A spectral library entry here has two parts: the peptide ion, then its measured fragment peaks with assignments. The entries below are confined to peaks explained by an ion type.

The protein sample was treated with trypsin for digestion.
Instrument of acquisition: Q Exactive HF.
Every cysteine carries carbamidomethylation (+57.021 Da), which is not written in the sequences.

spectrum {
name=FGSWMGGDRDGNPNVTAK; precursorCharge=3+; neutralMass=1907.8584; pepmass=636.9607
| mz | I | assignment |
| --- | --- | --- |
| 147.113 | 25 | y1 |
| 159.092 | 51 | W immonium |
| 177.102 | 24 | a2 |
| 200.138 | 7 | y2-H2O |
| 201.123 | 17 | y2-NH3 |
| 205.097 | 46 | b2 |
| 212.104 | 7 | int. NP |
| 218.150 | 29 | y2 |
| 274.120 | 28 | b3-H2O |
| 292.129 | 16 | b3 |
| 319.198 | 34 | y3 |
| 460.198 | 6 | b4-H2O |
| 622.302 | 13 | y12²⁺ |
| 650.816 | 77 | y13²⁺ |
| 716.336 | 100 | y14²⁺ |
| 809.376 | 40 | y15²⁺ |
| 852.889 | 40 | y16²⁺ |
| 872.403 | 14 | y17-H2O²⁺ |
| 881.396 | 38 | y17²⁺ |
| 881.903 | 45 | y17²⁺ iso1 |
}
How sure: secure